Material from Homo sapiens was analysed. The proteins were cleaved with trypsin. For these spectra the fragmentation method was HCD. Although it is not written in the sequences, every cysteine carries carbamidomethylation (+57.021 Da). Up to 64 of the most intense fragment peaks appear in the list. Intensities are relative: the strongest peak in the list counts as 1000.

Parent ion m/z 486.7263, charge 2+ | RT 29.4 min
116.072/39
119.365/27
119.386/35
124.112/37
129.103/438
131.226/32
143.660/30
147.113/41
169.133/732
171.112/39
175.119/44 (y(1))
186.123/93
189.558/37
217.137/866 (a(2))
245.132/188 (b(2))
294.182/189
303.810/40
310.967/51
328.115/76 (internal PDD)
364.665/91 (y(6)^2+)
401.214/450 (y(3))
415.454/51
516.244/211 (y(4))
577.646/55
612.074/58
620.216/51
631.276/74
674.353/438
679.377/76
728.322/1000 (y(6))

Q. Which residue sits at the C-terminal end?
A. R = arginine.

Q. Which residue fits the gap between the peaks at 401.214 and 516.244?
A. Gap of 115.030 observed, consistent with residue mass 115.027 for aspartate (D).

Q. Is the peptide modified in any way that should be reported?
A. The answer is no.

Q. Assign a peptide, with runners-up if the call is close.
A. IMPDDPER [0.99]

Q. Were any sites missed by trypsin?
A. None.